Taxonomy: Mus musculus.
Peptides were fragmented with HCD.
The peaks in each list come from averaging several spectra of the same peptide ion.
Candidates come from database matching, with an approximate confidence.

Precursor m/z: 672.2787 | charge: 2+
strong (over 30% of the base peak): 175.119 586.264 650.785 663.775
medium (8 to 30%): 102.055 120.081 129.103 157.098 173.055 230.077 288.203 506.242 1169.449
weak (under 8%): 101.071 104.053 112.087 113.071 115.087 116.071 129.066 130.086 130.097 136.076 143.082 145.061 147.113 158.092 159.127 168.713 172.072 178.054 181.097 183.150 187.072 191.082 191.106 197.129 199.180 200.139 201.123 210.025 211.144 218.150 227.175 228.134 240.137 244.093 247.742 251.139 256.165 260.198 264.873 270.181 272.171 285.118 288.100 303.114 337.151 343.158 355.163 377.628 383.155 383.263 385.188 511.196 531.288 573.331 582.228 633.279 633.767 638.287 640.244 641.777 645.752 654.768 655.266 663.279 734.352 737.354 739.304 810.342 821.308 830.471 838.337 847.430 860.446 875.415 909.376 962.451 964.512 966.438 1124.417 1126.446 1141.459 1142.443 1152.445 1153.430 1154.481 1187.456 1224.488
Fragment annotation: y(1) +R 175.119, y(8) 909.376, y(10) +MM(+15.99) 1187.456, b(7) 838.337, b(10) +ESD 1169.449, y(1)-17 158.092, b(7)-17 821.308, a(7) 810.342, a(10) 1141.459, precursor-18(2+) 663.279, precursor-17(2+) 663.775, Q immonium 101.071, E immonium 102.055, M immonium 104.053, R-17 immonium 112.087
Possible sequences:
1. RMM(+15.99)MQSGESDR, 0.50
2. RM(+15.99)MMQSGESDR, 0.25
3. RMMM(+15.99)QSGESDR, 0.15
The doubt is over which residue is modified.
Taxon: Mus musculus